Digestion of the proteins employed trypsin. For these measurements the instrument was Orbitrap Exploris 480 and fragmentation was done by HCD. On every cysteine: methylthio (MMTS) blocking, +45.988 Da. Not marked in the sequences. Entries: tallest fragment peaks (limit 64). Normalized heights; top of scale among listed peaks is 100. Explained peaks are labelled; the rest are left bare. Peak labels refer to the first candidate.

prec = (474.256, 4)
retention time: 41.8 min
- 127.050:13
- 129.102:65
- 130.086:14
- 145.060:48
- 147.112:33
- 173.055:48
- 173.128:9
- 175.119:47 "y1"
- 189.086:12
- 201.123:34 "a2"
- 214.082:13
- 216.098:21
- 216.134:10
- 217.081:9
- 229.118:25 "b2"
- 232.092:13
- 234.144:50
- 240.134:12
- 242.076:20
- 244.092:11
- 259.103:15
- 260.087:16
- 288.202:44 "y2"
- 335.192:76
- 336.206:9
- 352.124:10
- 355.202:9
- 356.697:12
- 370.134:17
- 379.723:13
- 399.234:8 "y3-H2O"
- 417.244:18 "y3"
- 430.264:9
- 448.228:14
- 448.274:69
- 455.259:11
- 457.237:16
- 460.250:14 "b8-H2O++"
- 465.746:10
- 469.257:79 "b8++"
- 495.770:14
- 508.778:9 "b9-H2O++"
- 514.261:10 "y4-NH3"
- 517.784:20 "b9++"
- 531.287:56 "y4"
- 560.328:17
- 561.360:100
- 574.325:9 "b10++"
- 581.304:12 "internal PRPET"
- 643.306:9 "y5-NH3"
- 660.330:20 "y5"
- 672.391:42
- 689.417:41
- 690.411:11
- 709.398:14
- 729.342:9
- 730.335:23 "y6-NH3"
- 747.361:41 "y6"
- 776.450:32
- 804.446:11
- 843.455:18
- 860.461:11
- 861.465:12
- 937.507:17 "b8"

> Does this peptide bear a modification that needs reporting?
No reportable modification.

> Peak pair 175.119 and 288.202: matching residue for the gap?
The match is leucine or isoleucine (L/I): gap 113.083, residue mass 113.084.

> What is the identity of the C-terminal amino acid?
Arginine, symbol R.

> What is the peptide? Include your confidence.
VEKPRPETPISENEIR, probability 0.99
Apparently also in the isolation window: SGNELTSLK [z=2] - b2 145.060, y1 147.112, b3 259.103, y4 448.274, y5 561.360, y7 804.446, y8 861.465